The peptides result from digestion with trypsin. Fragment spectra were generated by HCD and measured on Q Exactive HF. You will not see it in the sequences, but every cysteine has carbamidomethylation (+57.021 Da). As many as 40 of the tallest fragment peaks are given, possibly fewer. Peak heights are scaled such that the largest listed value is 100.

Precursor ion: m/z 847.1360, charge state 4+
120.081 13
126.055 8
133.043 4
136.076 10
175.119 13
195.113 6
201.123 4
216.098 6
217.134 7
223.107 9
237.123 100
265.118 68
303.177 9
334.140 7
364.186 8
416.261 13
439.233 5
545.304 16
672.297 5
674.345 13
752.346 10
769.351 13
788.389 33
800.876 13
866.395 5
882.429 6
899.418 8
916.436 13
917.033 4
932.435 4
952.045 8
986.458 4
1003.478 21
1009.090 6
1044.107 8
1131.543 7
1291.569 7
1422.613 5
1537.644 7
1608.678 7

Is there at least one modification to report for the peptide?
No modifications to list.

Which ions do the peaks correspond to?
120.081 [Imm-F], 133.043 [Imm-C(cam)], 136.076 [Imm-Y], 175.119 [y1], 195.113 [internal PP], 216.098 [internal SQ], 237.123 [a2], 265.118 [b2], 303.177 [y2], 364.186 [b3], 416.261 [y3], 439.233 [internal PPPF], 545.304 [y4], 672.297 [internal PPFSQD], 674.345 [y5], 788.389 [y6], 899.418 [y7-NH3], 986.458 [y8-NH3], 1003.478 [y8], 1131.543 [y9], 1291.569 [y10], 1422.613 [y11], 1537.644 [y12], 1608.678 [y13]

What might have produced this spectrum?
TYVPPPFSQDLFTFHADMCQSQNEELQR
Confidence: high, 99%

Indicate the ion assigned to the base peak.
mz=237.123; ion=a2; description=the first 2 residues (TY), charge 1+, minus CO

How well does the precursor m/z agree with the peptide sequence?
Expected m/z 847.1368; deviation -0.9 ppm.

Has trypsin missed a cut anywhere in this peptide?
Missed cleavages: none.

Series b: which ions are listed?
b2 and b3.